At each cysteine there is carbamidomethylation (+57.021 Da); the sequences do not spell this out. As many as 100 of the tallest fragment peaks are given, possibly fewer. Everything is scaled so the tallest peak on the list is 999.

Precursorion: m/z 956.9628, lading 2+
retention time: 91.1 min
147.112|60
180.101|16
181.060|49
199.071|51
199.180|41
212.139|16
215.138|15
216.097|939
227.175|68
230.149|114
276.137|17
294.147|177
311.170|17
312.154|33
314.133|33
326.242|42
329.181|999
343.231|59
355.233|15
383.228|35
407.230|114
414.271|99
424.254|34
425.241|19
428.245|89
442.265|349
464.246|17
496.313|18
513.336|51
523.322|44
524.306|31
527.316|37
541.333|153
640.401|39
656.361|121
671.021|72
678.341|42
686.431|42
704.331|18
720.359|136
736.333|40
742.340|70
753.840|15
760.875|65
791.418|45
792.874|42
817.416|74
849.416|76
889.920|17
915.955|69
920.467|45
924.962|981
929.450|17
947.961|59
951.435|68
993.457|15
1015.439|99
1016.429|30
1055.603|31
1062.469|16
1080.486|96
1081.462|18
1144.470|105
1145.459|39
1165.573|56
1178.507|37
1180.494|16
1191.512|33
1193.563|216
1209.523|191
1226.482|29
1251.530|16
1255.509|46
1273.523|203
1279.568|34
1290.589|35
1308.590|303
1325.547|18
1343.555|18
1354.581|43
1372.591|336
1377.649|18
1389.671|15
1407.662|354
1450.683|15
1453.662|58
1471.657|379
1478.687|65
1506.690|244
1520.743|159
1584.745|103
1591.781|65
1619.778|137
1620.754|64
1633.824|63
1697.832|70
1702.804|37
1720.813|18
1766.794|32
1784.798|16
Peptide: SQLIVVEEGSEPSELM[Oxidation]K, carrying a sodium ion in place of a proton (+21.982 Da) at an undetermined site
How sure: highly likely, 90%
Alternative assignments: none
From protein: Scinderin (Scin, Q60604); Species: Mus musculus
Assigned peaks:
147.11	y1
294.15	y2
407.23	y3
720.36	y6
993.46	y9
1144.47	y10
1273.52	y11
1372.59	y12
1471.66	y13
736.33	y13²⁺
1584.75	y14
792.87	y14²⁺
1697.83	y15
216.10	b2
329.18	b3
442.27	b4
541.33	b5
640.40	b6
920.47	b8
1193.56	b11
1377.65	b13
1506.69	b14
1619.78	b15
230.15	y2-CH4SO
276.14	y2-H2O
343.23	y3-CH4SO
656.36	y6-CH4SO
929.45	y9-CH4SO
1080.49	y10-CH4SO
1209.52	y11-CH4SO
1255.51	y11-H2O
1308.59	y12-CH4SO
1354.58	y12-H2O
1407.66	y13-CH4SO
704.33	y13-CH4SO²⁺
1520.74	y14-CH4SO
760.88	y14-CH4SO²⁺
1633.82	y15-CH4SO
199.07	b2-NH3
311.17	b3-H2O
312.15	b3-NH3
424.25	b4-H2O
425.24	b4-NH3
523.32	b5-H2O
524.31	b5-NH3
1702.80	b16-CH4SO
414.27	a4
513.34	a5
1165.57	a11
1478.69	a14
1591.78	a15
924.96	parent-CH4SO²⁺
947.96	parent-H2O²⁺
199.18	LI-CO internal
227.18	LI internal
314.13	SEP internal
326.24	LIV internal
355.23	QLI internal

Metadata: Sampled organism(s): Mus musculus. Experimental condition: strain: Pkd1 flox/flox; Pax8rtTA; TetOCre; material: primary kidney cell culture; extract: anti-Anks3 immunoprecipitate, 75 kDa gel band. The proteins were cleaved with trypsin. Measurements were performed with Q Exactive Plus as the instrument.